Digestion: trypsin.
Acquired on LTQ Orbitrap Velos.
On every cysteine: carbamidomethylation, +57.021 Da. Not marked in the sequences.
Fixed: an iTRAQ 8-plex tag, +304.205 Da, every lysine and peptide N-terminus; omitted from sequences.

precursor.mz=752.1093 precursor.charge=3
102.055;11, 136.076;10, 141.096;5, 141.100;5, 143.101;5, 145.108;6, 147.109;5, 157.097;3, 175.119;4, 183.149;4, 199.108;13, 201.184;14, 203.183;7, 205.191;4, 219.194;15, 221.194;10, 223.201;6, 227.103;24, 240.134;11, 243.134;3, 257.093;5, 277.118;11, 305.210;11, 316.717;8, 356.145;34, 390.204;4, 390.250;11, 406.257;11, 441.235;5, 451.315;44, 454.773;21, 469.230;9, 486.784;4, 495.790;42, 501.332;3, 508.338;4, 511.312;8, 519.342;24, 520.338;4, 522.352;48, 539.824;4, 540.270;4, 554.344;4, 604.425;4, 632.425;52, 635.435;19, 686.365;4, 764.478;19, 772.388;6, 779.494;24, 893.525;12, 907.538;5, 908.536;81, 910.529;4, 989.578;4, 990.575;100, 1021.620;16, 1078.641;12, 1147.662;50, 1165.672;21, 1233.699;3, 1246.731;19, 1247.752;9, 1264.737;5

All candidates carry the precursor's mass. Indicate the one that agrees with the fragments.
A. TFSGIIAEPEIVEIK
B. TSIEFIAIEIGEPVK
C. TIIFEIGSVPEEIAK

Candidate C. Matched b and y fragment ions: 2 for A, 2 for B and 17 for C.

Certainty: 0.99
Assignments: 451.315 -> y(1)+; 522.352 -> y(2)+; 635.435 -> y(3)+; 764.478 -> y(4)+; 893.525 -> y(5)+; 990.575 -> y(6)+; 495.790 -> y(6)++; 1233.699 -> y(9)+; 406.257 -> b(1)+; 519.342 -> b(2)+; 632.425 -> b(3)+; 779.494 -> b(4)+; 908.536 -> b(5)+; 1021.620 -> b(6)+; 1078.641 -> b(7)+; 1165.672 -> b(8)+; 1264.737 -> b(9)+; 486.784 -> y(6)-H2O++; 501.332 -> b(2)-H2O+; 1147.662 -> b(8)-H2O+; 1246.731 -> b(9)-H2O+; 604.425 -> a(3)+; 199.108 -> internal-PE-CO; 227.103 -> internal-PE; 243.134 -> internal-EI; 277.118 -> internal-FE; 356.145 -> internal-PEE; 469.230 -> internal-PEEI; 102.055 -> immonium E; 305.210 -> tag ion